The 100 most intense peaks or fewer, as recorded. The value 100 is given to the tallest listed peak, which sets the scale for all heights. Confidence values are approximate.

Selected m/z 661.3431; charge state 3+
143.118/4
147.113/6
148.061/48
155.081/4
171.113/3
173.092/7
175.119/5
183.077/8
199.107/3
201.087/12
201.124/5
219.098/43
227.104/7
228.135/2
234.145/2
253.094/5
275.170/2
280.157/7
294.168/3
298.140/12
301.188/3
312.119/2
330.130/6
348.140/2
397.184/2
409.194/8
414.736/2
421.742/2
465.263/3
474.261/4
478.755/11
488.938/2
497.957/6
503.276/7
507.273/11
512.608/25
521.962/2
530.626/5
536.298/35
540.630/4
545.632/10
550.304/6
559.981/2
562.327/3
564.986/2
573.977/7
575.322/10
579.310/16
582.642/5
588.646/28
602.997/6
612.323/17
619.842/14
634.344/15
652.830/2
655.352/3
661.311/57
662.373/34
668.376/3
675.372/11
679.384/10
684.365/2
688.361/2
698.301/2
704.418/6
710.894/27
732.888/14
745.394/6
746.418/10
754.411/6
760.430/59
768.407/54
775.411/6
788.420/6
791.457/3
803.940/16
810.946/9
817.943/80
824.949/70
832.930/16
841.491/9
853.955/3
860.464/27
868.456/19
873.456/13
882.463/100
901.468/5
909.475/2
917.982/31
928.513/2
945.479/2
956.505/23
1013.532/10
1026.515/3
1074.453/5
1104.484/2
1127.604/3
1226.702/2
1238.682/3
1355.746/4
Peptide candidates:
* DHRPISLHGPKPEAVEAE, 99%
Theoretical neutral mass: 1981.0017 Da | Precursor mass error: +2.9 ppm | Share of listed intensity explained: 43% | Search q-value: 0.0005 | Protein: NADH dehydrogenase [ubiquinone] 1 beta subcomplex subunit 10-B (At3g18410, Q94C12) | Protein's organism: Arabidopsis thaliana | Precursor neutral mass: 1981.007 Da
Ions assigned: b(16)++ = 882.463; b(15)++ = 817.943; b(14)++ = 768.407; y(1) = 148.061; y(2) = 219.098; b(17)++ = 917.982; b(8) = 956.505; b(13)++ = 732.888; b(11)++ = 619.842; b(16)-H2O++ = 873.456; internal PEA = 298.140; y(2)-H2O = 201.087; b(8)++ = 478.755; b(9)++ = 507.273; b(9) = 1013.532; b(3) = 409.194; internal PE = 227.104; y(3)-H2O = 330.130; b(2) = 253.094; internal IS = 201.124; internal GP = 155.081; internal AV-CO = 143.118; y(10) = 1026.515; b(12)++ = 668.376; b(11) = 1238.682; internal AV = 171.113; internal PE-CO = 199.107; internal HR = 294.168; y(3) = 348.140; b(6)-H2O = 688.361; a(8) = 928.513; b(17)-NH3++ = 909.475

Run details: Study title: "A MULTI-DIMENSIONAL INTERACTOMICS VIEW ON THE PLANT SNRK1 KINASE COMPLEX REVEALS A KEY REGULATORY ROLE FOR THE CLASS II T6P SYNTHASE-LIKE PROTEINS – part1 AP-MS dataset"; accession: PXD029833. The sample comes from Arabidopsis thaliana. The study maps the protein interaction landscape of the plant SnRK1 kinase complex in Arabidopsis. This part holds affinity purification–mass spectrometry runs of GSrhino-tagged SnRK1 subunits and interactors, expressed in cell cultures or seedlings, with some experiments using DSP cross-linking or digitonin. The protease here was trypsin.